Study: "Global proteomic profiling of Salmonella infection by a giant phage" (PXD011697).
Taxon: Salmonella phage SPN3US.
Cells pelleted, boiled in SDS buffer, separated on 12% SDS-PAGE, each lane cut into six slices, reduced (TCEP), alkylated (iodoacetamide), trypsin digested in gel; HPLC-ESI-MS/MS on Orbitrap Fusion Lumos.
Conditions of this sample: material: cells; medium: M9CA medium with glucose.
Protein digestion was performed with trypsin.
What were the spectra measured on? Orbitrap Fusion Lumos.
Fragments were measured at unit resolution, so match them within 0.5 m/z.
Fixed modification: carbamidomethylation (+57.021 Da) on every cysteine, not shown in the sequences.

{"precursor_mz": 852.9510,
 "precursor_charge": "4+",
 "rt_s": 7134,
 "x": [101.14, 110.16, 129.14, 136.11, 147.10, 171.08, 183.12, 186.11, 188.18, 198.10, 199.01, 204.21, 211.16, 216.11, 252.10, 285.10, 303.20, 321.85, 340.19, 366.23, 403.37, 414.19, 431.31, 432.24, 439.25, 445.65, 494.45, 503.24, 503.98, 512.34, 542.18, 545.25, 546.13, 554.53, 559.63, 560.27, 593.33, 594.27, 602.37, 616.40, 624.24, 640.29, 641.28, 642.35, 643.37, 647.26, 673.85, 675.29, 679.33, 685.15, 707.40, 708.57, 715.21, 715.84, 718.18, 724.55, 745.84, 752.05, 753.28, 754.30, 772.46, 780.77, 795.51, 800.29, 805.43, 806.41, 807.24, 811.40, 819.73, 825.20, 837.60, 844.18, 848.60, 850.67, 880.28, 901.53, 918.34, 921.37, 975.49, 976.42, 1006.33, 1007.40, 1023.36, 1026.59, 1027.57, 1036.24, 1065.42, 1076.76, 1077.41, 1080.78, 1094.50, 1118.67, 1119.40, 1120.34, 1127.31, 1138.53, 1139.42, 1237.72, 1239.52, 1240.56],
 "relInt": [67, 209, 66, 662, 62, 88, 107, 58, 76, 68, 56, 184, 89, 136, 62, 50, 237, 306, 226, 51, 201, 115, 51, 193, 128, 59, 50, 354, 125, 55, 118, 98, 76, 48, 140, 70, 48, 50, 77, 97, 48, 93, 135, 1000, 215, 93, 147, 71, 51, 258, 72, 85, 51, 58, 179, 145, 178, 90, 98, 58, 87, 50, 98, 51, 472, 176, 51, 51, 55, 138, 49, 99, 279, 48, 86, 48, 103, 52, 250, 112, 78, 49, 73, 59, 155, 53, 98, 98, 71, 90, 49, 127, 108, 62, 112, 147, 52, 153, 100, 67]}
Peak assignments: a1 at 101.14 | imm(H) at 110.16 | y1-H2O at 129.14 | imm(Y) at 136.11 | y1 at 147.10 | y2-H2O at 186.11 | a2 at 188.18 | b2-H2O at 198.10 | y2 at 204.21 | b2 at 216.11 | y3 or b3 at 303.20 | y6++ at 321.85 | b4-NH3 or y4-H2O at 414.19 | b4 at 431.31 | y4 at 432.24 | b9-H2O++ at 503.24 | b9++ at 512.34 | b5-NH3 at 542.18 | y5 at 545.25 | b6-H2O at 640.29 | b6-NH3 at 641.28 | y6 at 642.35 | y6 isotope at 643.37 | y14++ at 795.51 | y7 at 805.43 | y7 isotope at 806.41 | parent-H2O++++ at 848.60 | y8 at 918.34 | y9 at 975.49 | y9 isotope at 976.42 | y28+++ at 1065.42 | b19-H2O++ at 1076.76 | y19++ at 1080.78 | b20-H2O++ at 1127.31 | y10 at 1138.53 | y10 isotope at 1139.42 | y11 at 1239.52 | y11 isotope at 1240.56
Matches: {"QSSQQVIHDLLDTLLQHNVTYGIYPIEVGK": "99%"}
PTMs: none | Chemical formula: C153H242N40O48 | Monoisotopic mass: 3407.7725 Da | Precursor mass error: +0.7 ppm | Cleavages seen: 15 of 29 | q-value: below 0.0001 | Source protein: Uncharacterized protein (SPN3US_0047, G5DEE0) | Species: Salmonella phage | Observed mass: 3407.775 Da